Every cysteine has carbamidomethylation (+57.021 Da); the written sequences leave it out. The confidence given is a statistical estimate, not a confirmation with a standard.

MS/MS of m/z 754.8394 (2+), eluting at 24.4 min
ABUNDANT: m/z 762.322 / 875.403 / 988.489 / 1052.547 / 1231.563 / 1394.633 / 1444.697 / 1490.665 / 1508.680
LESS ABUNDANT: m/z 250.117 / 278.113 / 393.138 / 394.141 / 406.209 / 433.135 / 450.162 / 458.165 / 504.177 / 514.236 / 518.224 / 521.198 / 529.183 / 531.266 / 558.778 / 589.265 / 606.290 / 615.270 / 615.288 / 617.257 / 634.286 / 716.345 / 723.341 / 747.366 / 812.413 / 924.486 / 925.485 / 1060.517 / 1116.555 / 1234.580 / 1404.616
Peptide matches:
#1 NYDGALLM[Oxidation]TSHDR | 0.99
Mods: oxidation on M8
Formula: C62H97N19O23S
Theoretical neutral mass: 1507.6725 Da
Precursor mass error: -5.5 ppm
Matched intensity: 76%
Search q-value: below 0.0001
Source protein: Probable ATP-binding protein YbiT (CCNA_01050, A0A0H3C5C8)
Protein's organism: Caulobacter vibrioides
Order taken from the database: S10-R13
Annotation:
mz,ion
514.236,y4
615.288,y5
762.322,y6
875.403,y7
988.489,y8
1116.555,y10
558.778,y10^2+
1231.563,y11
1394.633,y12
278.113,b2
393.138,b3
450.162,b4
521.198,b5
634.286,b6
747.366,b7
924.486,y8-CH4SO
1052.547,y10-CH4SO
433.135,b4-NH3
504.177,b5-NH3
617.257,b6-NH3
250.117,a2
606.290,a6
1508.680,parent
925.485,y8-CH4SO 13C

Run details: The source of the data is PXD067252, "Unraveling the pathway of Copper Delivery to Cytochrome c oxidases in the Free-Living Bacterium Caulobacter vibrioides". Sample from Caulobacter vibrioides NA1000. Sample conditions: strain: NA1000; material: whole cells. Enzymatic digestion was performed using trypsin. Acquisition was done on timsTOF Pro.